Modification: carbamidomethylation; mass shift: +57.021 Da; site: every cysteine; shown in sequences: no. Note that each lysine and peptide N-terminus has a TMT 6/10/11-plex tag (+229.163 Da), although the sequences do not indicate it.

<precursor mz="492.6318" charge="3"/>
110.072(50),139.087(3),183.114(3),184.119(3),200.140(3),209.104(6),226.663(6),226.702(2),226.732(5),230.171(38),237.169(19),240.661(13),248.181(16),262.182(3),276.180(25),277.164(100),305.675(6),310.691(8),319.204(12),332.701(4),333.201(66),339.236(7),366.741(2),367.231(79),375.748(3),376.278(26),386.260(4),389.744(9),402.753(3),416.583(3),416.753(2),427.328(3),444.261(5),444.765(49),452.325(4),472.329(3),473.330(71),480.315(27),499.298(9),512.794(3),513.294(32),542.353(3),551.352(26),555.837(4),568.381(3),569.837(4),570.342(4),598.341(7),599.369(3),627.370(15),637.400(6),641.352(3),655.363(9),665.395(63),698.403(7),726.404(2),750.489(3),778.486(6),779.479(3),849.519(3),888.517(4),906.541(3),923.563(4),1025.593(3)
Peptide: HIANLAGN(-nh3)PK (prob. 90%)
Intensity explained: 80%
Cleavages seen: 9 of 9
Observed mass: 1474.874 Da
Labelled peaks: {"110.072": "immonium H", "184.119": "b1 2+", "230.171": "tag ion", "237.169": "y2 2+", "240.661": "b2 2+", "276.180": "b3 2+", "277.164": "y3-NH3 2+", "305.675": "y4-NH3 2+", "333.201": "b4 2+", "339.236": "a1", "367.231": "b1", "376.278": "y1", "389.744": "b5 2+", "416.753": "b6-NH3 2+", "444.765": "b7-H2O 2+", "452.325": "a2", "473.330": "y2", "480.315": "b2", "551.352": "b3", "570.342": "y3", "627.370": "y4", "637.400": "a4", "665.395": "b4", "698.403": "y5", "750.489": "a5", "778.486": "b5", "779.479": "b5 13C", "849.519": "b6", "906.541": "b7"}

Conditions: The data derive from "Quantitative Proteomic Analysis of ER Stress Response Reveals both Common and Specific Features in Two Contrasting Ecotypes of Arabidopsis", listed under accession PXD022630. The sample was prepared from Arabidopsis thaliana. The sample: material: whole seedlings. Cleavage enzyme: trypsin. Mass spectrometer: Q Exactive. Fragmentation method: HCD.